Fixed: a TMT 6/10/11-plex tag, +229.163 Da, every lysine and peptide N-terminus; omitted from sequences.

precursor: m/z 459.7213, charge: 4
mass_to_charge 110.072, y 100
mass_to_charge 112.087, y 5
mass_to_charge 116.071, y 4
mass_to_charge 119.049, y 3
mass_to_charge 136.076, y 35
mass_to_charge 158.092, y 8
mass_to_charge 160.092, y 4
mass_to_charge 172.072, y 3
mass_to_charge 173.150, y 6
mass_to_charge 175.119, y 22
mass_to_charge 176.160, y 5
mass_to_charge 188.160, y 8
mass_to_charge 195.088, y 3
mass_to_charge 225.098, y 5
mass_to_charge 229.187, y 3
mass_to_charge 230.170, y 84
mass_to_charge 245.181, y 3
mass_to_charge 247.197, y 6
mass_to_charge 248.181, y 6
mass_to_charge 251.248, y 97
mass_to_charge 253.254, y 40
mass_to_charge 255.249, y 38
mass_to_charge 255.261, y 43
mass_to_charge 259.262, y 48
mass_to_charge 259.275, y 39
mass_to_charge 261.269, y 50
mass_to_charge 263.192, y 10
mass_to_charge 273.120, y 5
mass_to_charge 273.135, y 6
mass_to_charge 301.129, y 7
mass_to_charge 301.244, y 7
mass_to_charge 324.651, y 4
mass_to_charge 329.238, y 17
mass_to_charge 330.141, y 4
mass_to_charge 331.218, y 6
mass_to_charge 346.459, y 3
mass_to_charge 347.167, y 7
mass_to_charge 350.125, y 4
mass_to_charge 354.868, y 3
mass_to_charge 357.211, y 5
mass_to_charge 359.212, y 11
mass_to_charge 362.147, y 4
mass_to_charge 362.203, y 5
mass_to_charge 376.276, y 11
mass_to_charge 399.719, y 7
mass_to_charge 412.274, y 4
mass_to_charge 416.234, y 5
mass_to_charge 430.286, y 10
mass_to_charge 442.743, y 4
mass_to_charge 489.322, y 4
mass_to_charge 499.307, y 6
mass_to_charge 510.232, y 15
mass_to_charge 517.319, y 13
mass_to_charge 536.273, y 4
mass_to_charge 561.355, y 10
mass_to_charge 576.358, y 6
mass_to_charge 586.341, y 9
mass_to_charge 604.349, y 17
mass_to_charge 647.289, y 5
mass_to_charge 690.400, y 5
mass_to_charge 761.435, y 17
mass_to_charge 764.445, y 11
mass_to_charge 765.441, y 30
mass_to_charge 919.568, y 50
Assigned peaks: {"Imm-H": 110.072, "Imm-R-NH3": 112.087, "Imm-Y": 136.076, "y1-NH3": 158.092, "y1": 175.119, "intact tag": 230.170, "y2-NH3": 273.120, "a1": 301.244, "b1": 329.238, "y3-NH3": 330.141, "y3": 347.167, "b5-H2O^2+": 362.203, "b6^2+": 399.719, "b2-H2O": 412.274, "b2": 430.286, "a3": 489.322, "b3-H2O": 499.307, "y4": 510.232, "b3": 517.319, "a4": 576.358, "b4-H2O": 586.341, "b4": 604.349, "y5": 647.289}
Hits: {"VTSSHGNNYHYGDR": "99%"}
PTMs: only the fixed ones | Calculated monoisotopic mass: 1834.8550 Da | Precursor error: +0.6 ppm | Intensity explained: 39% | Backbone bonds with an ion: 9 of 13 | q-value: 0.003 | Taxon: Pisum sativum | Precursor neutral mass: 1834.856 Da | Residues the ladder does not order: H5-G6, N7-Y9, G12-D13

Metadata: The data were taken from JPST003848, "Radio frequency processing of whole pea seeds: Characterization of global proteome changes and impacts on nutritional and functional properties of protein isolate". Sampled organism(s): Lathyrus oleraceus subsp. oleraceus. Recorded for this sample: material: seed protein isolate. The digest was prepared with trypsin. Instrument for these spectra: Q Exactive.